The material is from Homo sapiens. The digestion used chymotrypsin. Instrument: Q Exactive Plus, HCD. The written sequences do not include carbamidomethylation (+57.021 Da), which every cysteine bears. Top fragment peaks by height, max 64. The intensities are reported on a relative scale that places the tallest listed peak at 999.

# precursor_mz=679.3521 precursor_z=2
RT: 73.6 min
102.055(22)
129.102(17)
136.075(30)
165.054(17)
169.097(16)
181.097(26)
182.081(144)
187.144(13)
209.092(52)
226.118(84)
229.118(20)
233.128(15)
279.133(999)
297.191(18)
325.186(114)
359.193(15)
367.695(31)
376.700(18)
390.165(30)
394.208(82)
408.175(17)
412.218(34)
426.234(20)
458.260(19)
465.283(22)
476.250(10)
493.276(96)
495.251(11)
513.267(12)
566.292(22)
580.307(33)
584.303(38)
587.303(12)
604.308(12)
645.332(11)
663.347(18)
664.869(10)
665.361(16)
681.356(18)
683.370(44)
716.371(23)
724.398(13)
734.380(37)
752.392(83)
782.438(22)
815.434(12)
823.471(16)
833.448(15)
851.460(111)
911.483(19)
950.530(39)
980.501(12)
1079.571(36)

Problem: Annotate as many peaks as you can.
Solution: {"E immonium": 102.055, "Y immonium": 136.075, "b2": 169.097, "y1": 182.081, "int. PQ": 226.118, "int. VE": 229.118, "y2": 279.133, "int. PQV": 325.186, "int. VSTA": 359.193, "y3-H2O": 390.165, "b4": 394.208, "y3": 408.175, "int. PQVS": 412.218, "a5": 465.283, "b5-NH3": 476.250, "b5": 493.276, "int. PQVST": 513.267, "b6": 580.307, "int. PQVSTA": 584.303, "b7-H2O": 663.347, "b7": 681.356, "a8": 724.398, "b8-H2O": 734.380, "b8": 752.392, "a9": 823.471, "b9-H2O": 833.448, "b9": 851.460, "b10": 950.530, "b11": 1079.571}

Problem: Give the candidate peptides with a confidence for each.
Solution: PAPQVSTAVVEPY (99%)

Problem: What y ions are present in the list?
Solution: y1, y2 and y3.

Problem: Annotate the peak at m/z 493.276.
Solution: The m/z 493.276 peak is b5, meaning the first 5 residues (PAPQV), charge 1+.

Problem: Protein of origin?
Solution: Tubulin alpha-1A chain (TUBA1A, Q71U36), residues 173 to 185; it is shared, with other genes numbering 6.